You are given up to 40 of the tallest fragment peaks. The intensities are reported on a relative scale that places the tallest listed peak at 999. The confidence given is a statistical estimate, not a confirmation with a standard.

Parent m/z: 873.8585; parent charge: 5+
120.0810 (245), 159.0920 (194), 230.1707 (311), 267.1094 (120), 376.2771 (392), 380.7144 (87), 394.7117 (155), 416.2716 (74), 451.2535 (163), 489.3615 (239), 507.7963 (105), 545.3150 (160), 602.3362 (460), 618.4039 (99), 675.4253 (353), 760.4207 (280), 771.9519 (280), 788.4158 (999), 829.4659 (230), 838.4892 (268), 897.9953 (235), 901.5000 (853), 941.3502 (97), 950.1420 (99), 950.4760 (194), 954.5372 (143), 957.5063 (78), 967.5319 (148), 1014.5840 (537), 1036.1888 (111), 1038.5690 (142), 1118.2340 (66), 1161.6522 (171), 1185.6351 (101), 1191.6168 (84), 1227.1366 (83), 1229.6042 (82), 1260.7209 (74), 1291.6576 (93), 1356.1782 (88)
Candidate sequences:
1) (tmt)-SVEGWILFVTGVHEEATEEDIHDK(tmt)FAEYGEIK(tmt) (firm)
Molecular formula: C191[13C]12H305N42[15N]3O61
Calculated mass: 4364.2461 Da
Precursor mass error: +2.3 ppm
Bonds covered: 25 of 31
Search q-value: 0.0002
Measured neutral mass: 4364.256 Da
Residues whose order the peaks leave open: S1-V2, T10-V12, T17-D20
Peaks accounted for: 376.2771 is y1 +K(tmt), 489.3615 is y2 +I, 618.4039 is y3 +E, 675.4253 is y4 +G, 838.4892 is y5 +Y, 967.5319 is y6 +E, 1038.5690 is y7 +A, 1185.6351 is y8 +F, 771.9519 is y9^2+ +K(tmt), 829.4659 is y10^2+ +D, 897.9953 is y11^2+ +H, 954.5372 is y12^2+ +I, 1191.6168 is y16^2+, 1227.1366 is y17^2+ +A, 1291.6576 is y18^2+ +E, 1356.1782 is y19^2+ +E, 950.1420 is y20^3+ +H, 416.2716 is b2 +(tmt)-SV, 545.3150 is b3 +E, 602.3362 is b4 +G, 788.4158 is b5 +W, 901.5000 is b6 +I, 1014.5840 is b7 +L, 1161.6522 is b8 +F, 1260.7209 is b9 +V, 1229.6042 is b20^2+, 760.4207 is a5, 267.1094 is internal-HE, 120.0810 is Imm-F, 159.0920 is Imm-W, 230.1707 is intact tag, 950.4760 is y20^3+ 13C

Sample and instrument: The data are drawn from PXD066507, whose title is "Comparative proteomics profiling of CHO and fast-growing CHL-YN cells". Species: Cricetulus griseus. Experimental condition: tmt channels: CHO-K1-IgG cells, CHL-YN-IgG cells, lung tissue (triplicates); fraction: 12. The digest was prepared with trypsin. Peptides were fragmented with HCD and the spectra were recorded on Orbitrap Fusion Lumos.